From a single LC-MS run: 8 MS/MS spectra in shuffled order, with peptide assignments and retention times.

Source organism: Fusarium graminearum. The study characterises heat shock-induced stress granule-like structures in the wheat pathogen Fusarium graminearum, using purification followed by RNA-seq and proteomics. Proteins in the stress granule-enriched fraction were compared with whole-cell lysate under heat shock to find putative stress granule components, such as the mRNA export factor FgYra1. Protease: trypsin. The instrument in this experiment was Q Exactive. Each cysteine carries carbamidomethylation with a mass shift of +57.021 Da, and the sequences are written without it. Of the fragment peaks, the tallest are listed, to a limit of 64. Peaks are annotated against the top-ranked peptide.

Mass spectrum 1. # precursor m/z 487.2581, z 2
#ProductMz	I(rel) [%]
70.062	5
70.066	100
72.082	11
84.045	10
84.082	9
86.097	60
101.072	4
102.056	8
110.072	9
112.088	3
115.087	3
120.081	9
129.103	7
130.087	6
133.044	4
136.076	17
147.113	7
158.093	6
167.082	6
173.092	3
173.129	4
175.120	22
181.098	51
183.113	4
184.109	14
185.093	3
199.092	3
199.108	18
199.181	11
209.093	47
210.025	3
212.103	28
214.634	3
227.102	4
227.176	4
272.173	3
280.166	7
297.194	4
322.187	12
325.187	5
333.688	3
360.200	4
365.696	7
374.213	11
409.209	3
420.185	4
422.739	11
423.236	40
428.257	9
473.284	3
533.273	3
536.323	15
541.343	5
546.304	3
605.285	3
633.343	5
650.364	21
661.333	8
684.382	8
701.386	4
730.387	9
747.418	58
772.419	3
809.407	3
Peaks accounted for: y1+ (175.120), y2+ (322.187), y3+ (423.236), y4+ (536.323), y5+ (650.364), y6+ (747.418), y6++ (374.213), y7++ (422.739), b2+ (227.102), y1-NH3+ (158.093), y5-NH3+ (633.343), y6-NH3+ (730.387), y6-NH3++ (365.696), b2-H2O+ (209.093), b4-H2O+ (420.185), b5-H2O+ (533.273), a1+ (102.056), a2+ (199.108), int(PN-CO) (184.109), int(PN) (212.103), int(PNI) (325.187), imm(P) (70.066), imm(E-H2O) (84.045), imm(L/I) (86.097), imm(R-NH3) (112.088), imm(F) (120.081)
Assignment: EPPNITFR, 99%
Retention time: 33.6 min

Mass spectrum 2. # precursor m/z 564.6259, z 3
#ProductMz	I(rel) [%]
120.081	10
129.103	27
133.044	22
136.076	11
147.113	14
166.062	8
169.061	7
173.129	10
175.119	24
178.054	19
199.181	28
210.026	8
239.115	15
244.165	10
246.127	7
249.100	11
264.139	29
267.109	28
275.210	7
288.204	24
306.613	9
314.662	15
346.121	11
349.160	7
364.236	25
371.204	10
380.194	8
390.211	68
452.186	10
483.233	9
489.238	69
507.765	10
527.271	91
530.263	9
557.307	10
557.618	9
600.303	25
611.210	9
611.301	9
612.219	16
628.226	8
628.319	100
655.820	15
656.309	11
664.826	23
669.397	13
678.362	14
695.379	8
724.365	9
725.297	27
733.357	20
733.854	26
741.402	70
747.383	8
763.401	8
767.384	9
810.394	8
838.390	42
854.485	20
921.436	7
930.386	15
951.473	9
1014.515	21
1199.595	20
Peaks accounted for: y1+ (175.119), y4+ (390.211), y5+ (527.271), y5++ (264.139), y6+ (628.319), y6++ (314.662), y7+ (741.402), y7++ (371.204), y8+ (854.485), y9+ (1014.515), y9++ (507.765), y11+ (1199.595), y11++ (600.303), y12++ (664.826), y13++ (733.357), y13+++ (489.238), b3+ (364.236), b6+ (678.362), b7+ (838.390), b8+ (951.473), y12-H2O++ (655.820), y12-NH3++ (656.309), a2+ (199.181), a7+ (810.394), int(TH) (239.115), int(HE-H2O) (249.100), int(HE) (267.109), int(GQC) (346.121), int(IHE) (380.194), imm(C(cam)) (133.044), y13++ isotope (733.854)
Assignment: LIHEGQCILTHGASR, 99%
Retention time: 25.6 min

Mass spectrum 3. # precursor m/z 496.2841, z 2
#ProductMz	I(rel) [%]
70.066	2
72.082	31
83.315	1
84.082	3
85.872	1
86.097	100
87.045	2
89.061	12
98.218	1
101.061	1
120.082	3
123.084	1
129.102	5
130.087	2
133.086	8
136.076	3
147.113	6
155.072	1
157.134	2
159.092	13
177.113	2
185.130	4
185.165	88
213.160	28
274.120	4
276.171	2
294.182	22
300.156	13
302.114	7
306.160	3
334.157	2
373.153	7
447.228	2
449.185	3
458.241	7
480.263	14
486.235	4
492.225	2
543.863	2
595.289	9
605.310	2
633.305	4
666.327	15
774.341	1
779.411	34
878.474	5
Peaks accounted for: y1+ (147.113), y2+ (294.182), y3+ (480.263), y4+ (595.289), y5+ (666.327), y6+ (779.411), y7+ (878.474), b2+ (213.160), y1-H2O+ (129.102), y1-NH3+ (130.087), y2-H2O+ (276.171), a2+ (185.165), int(LA-CO) (157.134), int(LA) (185.130), int(DW-CO) (274.120), int(LAD) (300.156), int(DW) (302.114), int(WF-CO) (306.160), int(WF) (334.157), int(ADW) (373.153), int(DWF) (449.185), int(LADW) (486.235), imm(V) (72.082), imm(K-NH3) (84.082), imm(L/I) (86.097), imm(F) (120.082), imm(W) (159.092)
Assignment: LVLADWFK, 99%
Retention time: 59.7 min

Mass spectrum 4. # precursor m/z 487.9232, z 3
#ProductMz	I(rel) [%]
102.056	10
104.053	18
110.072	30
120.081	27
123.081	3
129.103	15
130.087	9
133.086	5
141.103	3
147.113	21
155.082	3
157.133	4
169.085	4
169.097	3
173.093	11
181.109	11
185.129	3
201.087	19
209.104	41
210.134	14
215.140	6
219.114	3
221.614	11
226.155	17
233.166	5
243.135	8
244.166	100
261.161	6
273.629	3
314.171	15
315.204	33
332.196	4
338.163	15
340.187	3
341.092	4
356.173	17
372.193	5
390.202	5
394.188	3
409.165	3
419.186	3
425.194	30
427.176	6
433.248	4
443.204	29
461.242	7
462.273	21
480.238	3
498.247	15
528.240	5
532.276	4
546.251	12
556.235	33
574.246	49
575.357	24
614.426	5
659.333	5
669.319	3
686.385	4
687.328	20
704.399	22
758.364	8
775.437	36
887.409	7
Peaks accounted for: y1+ (147.113), y2+ (244.166), y3+ (315.204), y4+ (462.273), y5+ (575.357), y6+ (704.399), y7+ (775.437), b2+ (209.104), b3+ (356.173), b4+ (443.204), b5+ (574.246), b6+ (687.328), b7+ (758.364), b8+ (887.409), y1-H2O+ (129.103), y1-NH3+ (130.087), y2-H2O+ (226.155), y6-H2O+ (686.385), b3-H2O+ (338.163), b4-H2O+ (425.194), b5-H2O+ (556.235), b6-H2O+ (669.319), a2+ (181.109), a5+ (546.251), a6+ (659.333), int(AP-CO) (141.103), int(IA-CO) (157.133), int(AP) (169.097), int(AE-CO) (173.093), int(IA) (185.129), int(AE) (201.087), int(EL-CO) (215.140), int(AF) (219.114), int(LF-CO) (233.166), int(EL) (243.135), int(LF) (261.161), int(IAE) (314.171), int(LFA) (332.196), int(ELF-H2O) (372.193), int(ELF) (390.202), int(AELF) (461.242), imm(E) (102.056), imm(M) (104.053), imm(H) (110.072), imm(F) (120.081)
Assignment: HAFSMIAELFAPK, 99%
Retention time: 62.4 min

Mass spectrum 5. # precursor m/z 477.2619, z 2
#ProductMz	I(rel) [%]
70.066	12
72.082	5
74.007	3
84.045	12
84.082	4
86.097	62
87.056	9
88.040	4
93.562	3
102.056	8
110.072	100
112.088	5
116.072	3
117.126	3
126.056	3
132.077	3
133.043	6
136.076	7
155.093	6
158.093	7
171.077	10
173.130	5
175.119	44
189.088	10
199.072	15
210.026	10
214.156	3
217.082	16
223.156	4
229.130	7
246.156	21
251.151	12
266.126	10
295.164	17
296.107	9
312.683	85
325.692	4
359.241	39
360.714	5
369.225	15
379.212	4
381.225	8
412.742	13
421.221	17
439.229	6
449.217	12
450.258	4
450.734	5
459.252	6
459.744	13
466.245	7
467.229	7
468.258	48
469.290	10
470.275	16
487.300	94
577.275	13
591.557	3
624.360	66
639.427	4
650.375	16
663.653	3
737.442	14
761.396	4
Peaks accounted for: y1+ (175.119), y2+ (246.156), y3+ (359.241), y4+ (487.300), y5+ (624.360), y5++ (312.683), y6+ (737.442), y6++ (369.225), y7++ (412.742), b2+ (217.082), b4+ (467.229), y1-NH3+ (158.093), y2-NH3+ (229.130), y4-H2O+ (469.290), y4-NH3+ (470.275), y6-NH3++ (360.714), b2-H2O+ (199.072), b4-H2O+ (449.217), b5-H2O+ (577.275), b7-H2O+ (761.396), a1+ (102.056), a2+ (189.088), a4+ (439.229), p-H2O++ (468.258), int(LH-CO) (223.156), int(LH) (251.151), int(HQ) (266.126), int(LHQ) (379.212), int(SLHQ) (466.245), imm(E-H2O) (84.045), imm(L/I) (86.097), imm(H) (110.072), imm(R-NH3) (112.088)
Assignment: ESLHQIAR, 99%
Retention time: 16.6 min

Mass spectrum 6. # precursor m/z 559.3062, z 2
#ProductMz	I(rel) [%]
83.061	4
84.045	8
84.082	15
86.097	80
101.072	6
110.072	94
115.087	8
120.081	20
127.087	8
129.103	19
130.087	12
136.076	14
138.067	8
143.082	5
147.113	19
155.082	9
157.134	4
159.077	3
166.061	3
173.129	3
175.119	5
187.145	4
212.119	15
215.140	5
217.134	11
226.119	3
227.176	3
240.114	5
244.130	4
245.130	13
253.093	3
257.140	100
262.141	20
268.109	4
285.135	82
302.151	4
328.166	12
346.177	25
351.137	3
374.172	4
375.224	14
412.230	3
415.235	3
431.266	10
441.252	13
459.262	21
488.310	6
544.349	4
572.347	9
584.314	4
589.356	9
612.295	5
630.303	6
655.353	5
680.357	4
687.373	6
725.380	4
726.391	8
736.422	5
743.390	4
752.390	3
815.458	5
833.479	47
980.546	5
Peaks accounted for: y1+ (147.113), y2+ (262.141), y3+ (375.224), y4+ (488.310), y5+ (589.356), y6+ (736.422), y7+ (833.479), y8+ (980.546), b2+ (285.135), b5+ (630.303), b6+ (743.390), y1-H2O+ (129.103), y1-NH3+ (130.087), y2-H2O+ (244.130), b5-H2O+ (612.295), b6-H2O+ (725.380), a2+ (257.140), int(TI-CO) (187.145), int(TI) (215.140), int(FP-CO) (217.134), int(II) (227.176), int(FP) (245.130), int(PFT-H2O) (328.166), int(PFT) (346.177), int(PFTI) (459.262), int(PFTII) (572.347), int(PFTIID) (687.373), imm(K-NH3) (84.082), imm(L/I) (86.097), imm(H) (110.072), imm(F) (120.081)
Assignment: HFPFTIIDK, 99%
Retention time: 46.5 min

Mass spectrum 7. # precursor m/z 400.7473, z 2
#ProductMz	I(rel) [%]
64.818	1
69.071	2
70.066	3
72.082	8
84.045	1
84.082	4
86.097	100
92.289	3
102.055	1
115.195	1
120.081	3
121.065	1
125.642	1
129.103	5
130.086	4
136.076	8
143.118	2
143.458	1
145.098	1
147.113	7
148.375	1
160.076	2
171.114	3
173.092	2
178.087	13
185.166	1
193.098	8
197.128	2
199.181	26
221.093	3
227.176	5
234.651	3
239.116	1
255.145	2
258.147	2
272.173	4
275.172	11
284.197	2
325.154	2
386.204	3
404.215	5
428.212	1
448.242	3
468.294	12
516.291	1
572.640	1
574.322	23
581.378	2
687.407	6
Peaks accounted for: y1+ (147.113), y3+ (275.172), y4+ (404.215), y6+ (574.322), y7+ (687.407), b2+ (227.176), b3+ (284.197), y1-H2O+ (129.103), y1-NH3+ (130.086), y3-NH3+ (258.147), y4-H2O+ (386.204), a2+ (199.181), int(LG-CO) (143.118), int(LG) (171.114), imm(E-H2O) (84.045), imm(K-NH3) (84.082), imm(L/I) (86.097), imm(E) (102.055)
Assignment: ILGLEGAK, 99%
Retention time: 34.5 min

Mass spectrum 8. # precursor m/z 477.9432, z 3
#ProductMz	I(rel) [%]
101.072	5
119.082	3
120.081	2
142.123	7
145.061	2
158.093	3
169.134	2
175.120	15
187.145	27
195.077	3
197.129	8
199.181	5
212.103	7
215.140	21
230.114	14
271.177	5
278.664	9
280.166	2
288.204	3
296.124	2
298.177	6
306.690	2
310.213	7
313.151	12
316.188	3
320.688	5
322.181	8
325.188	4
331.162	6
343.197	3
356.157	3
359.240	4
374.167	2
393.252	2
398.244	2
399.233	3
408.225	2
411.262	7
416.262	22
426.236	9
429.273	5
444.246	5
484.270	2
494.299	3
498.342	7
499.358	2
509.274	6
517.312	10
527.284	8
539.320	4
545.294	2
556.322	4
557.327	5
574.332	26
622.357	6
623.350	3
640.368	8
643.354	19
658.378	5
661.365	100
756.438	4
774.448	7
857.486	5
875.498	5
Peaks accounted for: y1+ (175.120), y2+ (288.204), y3+ (359.240), y4+ (416.262), y5+ (517.312), y6+ (574.332), y7+ (661.365), y8+ (774.448), y9+ (875.498), b2+ (215.140), b4+ (429.273), b5+ (557.327), b6+ (658.378), y1-NH3+ (158.093), y2-NH3+ (271.177), y4-NH3+ (399.233), y6-H2O+ (556.322), y6-H2O++ (278.664), y7-H2O+ (643.354), y7-H2O++ (322.181), y8-H2O+ (756.438), y9-H2O+ (857.486), b2-H2O+ (197.129), b3-H2O+ (310.213), b4-H2O+ (411.262), b5-H2O+ (539.320), b6-H2O+ (640.368), a2+ (187.145), int(SG) (145.061), int(TQ-H2O) (212.103), int(TQ) (230.114), int(TIT-H2O) (298.177), int(TQT-H2O) (313.151), int(TIT) (316.188), int(ITQ-H2O) (325.188), int(TQT) (331.162), int(ITQ) (343.197), int(TITQ) (444.246), imm(Q) (101.072)
Assignment: ITITQTISGTGALR, 99%
Retention time: 42.8 min